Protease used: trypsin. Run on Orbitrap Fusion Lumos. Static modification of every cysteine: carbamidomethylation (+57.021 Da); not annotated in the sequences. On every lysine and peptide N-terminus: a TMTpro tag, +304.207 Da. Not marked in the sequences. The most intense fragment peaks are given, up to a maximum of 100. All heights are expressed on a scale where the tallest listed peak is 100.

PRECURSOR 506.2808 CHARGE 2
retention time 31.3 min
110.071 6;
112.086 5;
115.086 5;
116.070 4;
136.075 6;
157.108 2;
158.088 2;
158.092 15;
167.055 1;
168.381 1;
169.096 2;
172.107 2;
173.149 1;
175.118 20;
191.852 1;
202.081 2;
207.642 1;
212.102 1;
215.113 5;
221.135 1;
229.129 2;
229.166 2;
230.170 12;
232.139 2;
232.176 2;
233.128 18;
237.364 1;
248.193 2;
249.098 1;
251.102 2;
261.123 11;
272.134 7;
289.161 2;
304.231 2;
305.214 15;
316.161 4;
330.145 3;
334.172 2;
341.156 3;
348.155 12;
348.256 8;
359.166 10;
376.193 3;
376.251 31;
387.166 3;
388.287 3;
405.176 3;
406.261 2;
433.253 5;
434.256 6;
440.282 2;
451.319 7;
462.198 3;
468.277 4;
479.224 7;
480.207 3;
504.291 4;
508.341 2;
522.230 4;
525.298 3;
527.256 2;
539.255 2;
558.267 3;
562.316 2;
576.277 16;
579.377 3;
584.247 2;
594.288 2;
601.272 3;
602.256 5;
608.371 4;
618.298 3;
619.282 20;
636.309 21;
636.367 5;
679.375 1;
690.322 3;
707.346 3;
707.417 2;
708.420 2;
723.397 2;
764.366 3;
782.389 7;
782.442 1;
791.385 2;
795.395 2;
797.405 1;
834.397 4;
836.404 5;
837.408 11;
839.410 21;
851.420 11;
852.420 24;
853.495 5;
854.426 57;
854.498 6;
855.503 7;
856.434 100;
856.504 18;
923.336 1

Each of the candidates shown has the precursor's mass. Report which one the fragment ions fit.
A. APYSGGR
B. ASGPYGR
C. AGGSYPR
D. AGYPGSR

(A)
b and y ions that find a matching peak: 9 for A, 4 for B, 3 for C and 3 for D.

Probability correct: 99%
Labelled peaks: 376.251 (b1), 636.309 (y6), 175.118 (y1), 619.282 (y6-17), 158.092 (y1-17), 305.214 (tag ion), 348.155 (internal PYS), 261.123 (y5-18^2+), 359.166 (y4-17), 348.256 (a1), 272.134 (y3-17), 136.075 (imm. Y), 112.086 (imm. R-17), 636.367 (b3), 215.113 (y2-17), 608.371 (a3), 522.230 (y5-17), 376.193 (y4), 405.176 (internal PYSG), 462.198 (internal PYSGG), 618.298 (y6-18), 330.145 (internal PYS-18), 539.255 (y5), 289.161 (y3), 232.139 (y2), 723.397 (b4), 157.108 (y1-18), 202.081 (internal SGG)